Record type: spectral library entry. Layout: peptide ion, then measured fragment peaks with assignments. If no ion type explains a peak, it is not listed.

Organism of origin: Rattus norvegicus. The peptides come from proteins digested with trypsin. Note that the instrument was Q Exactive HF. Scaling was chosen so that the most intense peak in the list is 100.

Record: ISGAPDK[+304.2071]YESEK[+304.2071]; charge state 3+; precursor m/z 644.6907
136.08	13	imm. Y
173.13	9	a2+
201.12	9	b2+
213.09	16	int PD
216.10	7	int SGA
240.13	37	b3-H2O+
258.14	21	b3+
301.19	13	a4+
305.21	14	cleaved tag
329.18	5	b4+
451.32	28	y1+
580.36	17	y2+
667.39	66	y3+
778.43	11	y4-H2O+
796.44	38	y4+
808.45	17	int PDK[+304.2071]Y
937.49	20	int PDK[+304.2071]YE
959.50	24	y5+
1024.53	5	int PDK[+304.2071]YES
1391.80	22	y6+
1506.83	16	y7+
1585.87	14	y8-H2O+
1603.88	100	y8+
1731.94	8	y10+
1818.97	9	y11+
Confidence: 99%

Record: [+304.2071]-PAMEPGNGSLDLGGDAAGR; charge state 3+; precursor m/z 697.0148
155.08	6	int PG
175.12	6	y1+
201.12	3	int SL
232.14	3	y2+
269.12	10	int PGN
305.21	6	cleaved tag
326.15	6	int PGNG
374.21	22	y4+
445.31	4	a2+
473.30	29	b2+
546.26	11	y6+
576.35	7	a3+
603.28	52	y7+
604.34	38	b3+
705.39	15	a4+
716.37	38	y8+
733.39	100	b4+
831.40	45	y9+
887.46	6	b6+
944.48	19	y10+
1001.50	4	b7+
1031.51	9	y11+
1040.51	4	b8-H2O+
1058.53	8	b8+
1088.53	14	y12+
1127.55	3	b9-H2O+
1202.57	5	y13+
1259.60	8	y14+
1339.63	5	y15-NH3+
1356.65	15	y15+
Confidence: 99%

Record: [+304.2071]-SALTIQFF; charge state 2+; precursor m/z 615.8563
120.08	85	imm. F
166.09	18	y1+
187.14	6	int LT-CO
197.13	2	int LT-H2O
215.14	4	int LT
242.15	8	int IQ
248.14	5	int QF-CO
276.13	3	int QF
305.21	3	cleaved tag
313.15	14	y2+
392.25	8	b1+
423.20	6	y3-H2O+
463.28	24	b2+
548.37	7	a3+
576.37	45	b3+
649.42	5	a4+
659.40	68	b4-H2O+
677.41	100	b4+
762.50	6	a5+
772.49	17	b5-H2O+
790.50	25	b5+
890.56	3	a6+
918.56	16	b6+
Confidence: 99%

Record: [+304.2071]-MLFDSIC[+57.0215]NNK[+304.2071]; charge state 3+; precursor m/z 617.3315
120.08	59	imm. F
263.10	10	int FD
275.08	9	int C[+57.0215]N
305.21	34	cleaved tag
408.26	7	a1+
436.26	43	b1+
451.32	55	y1+
548.34	8	y2-NH3+
549.34	77	b2+
565.36	34	y2+
662.38	16	y3-NH3+
679.41	36	y3+
696.41	36	b3+
811.43	94	b4+
822.41	26	y4-NH3+
839.44	37	y4+
870.47	15	a5+
880.46	70	b5-H2O+
898.47	100	b5+
983.56	9	a6+
993.54	11	b6-H2O+
1011.55	14	b6+
Confidence: 99%